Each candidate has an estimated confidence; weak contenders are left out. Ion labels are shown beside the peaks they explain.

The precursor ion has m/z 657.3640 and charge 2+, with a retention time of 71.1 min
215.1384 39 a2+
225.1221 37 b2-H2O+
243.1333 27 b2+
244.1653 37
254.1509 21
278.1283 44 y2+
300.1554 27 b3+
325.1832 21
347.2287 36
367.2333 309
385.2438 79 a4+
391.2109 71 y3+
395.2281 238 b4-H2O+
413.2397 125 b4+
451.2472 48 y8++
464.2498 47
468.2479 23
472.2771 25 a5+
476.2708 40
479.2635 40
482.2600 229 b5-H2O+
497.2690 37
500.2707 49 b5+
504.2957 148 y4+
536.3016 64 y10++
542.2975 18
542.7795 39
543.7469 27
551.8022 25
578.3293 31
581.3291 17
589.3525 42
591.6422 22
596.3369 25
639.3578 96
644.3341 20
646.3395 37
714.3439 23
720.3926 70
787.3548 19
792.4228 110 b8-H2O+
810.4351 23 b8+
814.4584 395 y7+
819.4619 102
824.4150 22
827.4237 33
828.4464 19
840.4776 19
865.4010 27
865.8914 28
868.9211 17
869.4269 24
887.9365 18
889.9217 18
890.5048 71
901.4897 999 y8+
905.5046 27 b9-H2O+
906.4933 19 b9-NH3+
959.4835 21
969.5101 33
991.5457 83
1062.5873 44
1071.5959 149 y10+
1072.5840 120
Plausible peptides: {"EIGISPNVIICR": "near certain"}
Elemental formula: C57H100N16O17S; Error: -2.9 ppm; Explained intensity: 62%; Bonds covered: 7 of 11; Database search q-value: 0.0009; Neutral mass: 1312.713 Da; Order not shown by the fragments: E1-I2, P6-V8, C11-R12

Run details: The sample was digested using trypsin. Data were collected with CID fragmentation on LTQ Orbitrap Velos.